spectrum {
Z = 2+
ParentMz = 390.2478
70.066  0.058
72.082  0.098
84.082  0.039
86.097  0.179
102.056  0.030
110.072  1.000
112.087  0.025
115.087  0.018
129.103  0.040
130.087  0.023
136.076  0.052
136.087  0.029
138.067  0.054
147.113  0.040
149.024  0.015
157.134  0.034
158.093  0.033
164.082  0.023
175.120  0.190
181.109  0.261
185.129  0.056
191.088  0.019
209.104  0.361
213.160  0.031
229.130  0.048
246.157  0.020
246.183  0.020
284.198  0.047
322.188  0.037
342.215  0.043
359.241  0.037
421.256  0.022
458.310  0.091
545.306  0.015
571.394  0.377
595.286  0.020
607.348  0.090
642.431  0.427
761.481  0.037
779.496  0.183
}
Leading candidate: HALVLAR, probability 0.99
Formula: C35H62N12O8
Monoisotopic mass: 778.4814 Da
Explained intensity: 85%
Residues whose order the peaks leave open: none
What each peak is: 72.082 is immonium V, 86.097 is immonium L/I, 110.072 is immonium H, 112.087 is immonium R-NH3, 157.134 is internal AL-CO, 158.093 is y1-NH3, 175.120 is y1, 181.109 is a2, 185.129 is internal AL, 209.104 is b2, 213.160 is internal LV, 229.130 is y2-NH3, 246.157 is y2, 284.198 is internal ALV, 322.188 is b3, 342.215 is y3-NH3, 359.241 is y3, 421.256 is b4, 458.310 is y4, 571.394 is y5, 642.431 is y6, 779.496 is parent

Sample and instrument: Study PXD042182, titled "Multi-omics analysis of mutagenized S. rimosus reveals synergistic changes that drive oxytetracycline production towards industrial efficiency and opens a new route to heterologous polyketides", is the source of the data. The analysed material came from Streptomyces rimosus subsp. rimosus. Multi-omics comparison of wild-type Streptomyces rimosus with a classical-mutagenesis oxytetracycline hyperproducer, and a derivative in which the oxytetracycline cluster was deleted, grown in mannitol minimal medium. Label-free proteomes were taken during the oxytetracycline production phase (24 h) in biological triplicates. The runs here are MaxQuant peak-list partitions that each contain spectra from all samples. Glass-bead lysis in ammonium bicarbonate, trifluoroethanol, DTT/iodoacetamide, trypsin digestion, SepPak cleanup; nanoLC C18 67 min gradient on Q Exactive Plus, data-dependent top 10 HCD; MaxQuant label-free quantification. Digestion was done with trypsin. The peak lists were processed by MaxQuant, which moves fragments of known charge to their 1+ m/z.